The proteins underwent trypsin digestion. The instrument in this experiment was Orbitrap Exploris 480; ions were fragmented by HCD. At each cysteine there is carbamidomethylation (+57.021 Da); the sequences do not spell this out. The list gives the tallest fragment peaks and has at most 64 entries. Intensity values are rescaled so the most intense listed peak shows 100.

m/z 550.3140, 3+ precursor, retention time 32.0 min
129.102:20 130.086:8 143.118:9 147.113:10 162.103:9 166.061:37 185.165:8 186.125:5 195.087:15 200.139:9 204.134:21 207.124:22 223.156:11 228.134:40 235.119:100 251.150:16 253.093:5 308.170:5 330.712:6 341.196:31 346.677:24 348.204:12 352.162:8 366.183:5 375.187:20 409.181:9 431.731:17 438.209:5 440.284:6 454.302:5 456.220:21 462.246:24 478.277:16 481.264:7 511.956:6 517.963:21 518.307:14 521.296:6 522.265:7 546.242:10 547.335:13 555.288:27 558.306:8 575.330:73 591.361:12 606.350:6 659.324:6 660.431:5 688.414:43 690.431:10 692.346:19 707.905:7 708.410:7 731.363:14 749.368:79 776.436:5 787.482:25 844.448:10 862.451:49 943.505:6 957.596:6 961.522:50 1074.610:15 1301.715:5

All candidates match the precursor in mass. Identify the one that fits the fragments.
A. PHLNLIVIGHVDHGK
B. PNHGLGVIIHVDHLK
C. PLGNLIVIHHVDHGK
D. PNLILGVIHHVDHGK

Candidate A: PHLNLIVIGHVDHGK. Match counts for b and y ions: 23 for A, 2 for B, 9 for C and 9 for D.

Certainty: firm, 99%
What each peak is: 129.102 y1-H2O, 130.086 y1-NH3, 147.113 y1, 186.125 y2-H2O, 195.087 int(GH), 200.139 int(LN-CO), 204.134 y2, 207.124 a2, 223.156 int(HL-CO), 228.134 int(LN), 235.119 b2, 251.150 int(HL), 253.093 int(DH), 308.170 int(IGH), 341.196 y3, 346.677 y6 2+, 348.204 b3, 352.162 int(HVD), 366.183 y7-H2O 2+, 375.187 y7 2+, 409.181 int(GHVD), 431.731 y8 2+, 438.209 y4-H2O, 440.284 int(NLIV), 454.302 int(LNLI), 456.220 y4, 462.246 b4, 478.277 int(HLNL), 481.264 y9 2+, 517.963 y14 3+, 547.335 a5, 555.288 y5, 558.306 b5-NH3, 575.330 b5, 688.414 b6, 692.346 y6, 707.905 y13 2+, 708.410 y13 2+ isotope, 731.363 y7-H2O, 749.368 y7, 776.436 y14 2+, 787.482 b7, 844.448 y8-H2O, 862.451 y8, 943.505 y9-H2O, 957.596 b9, 961.522 y9, 1074.610 y10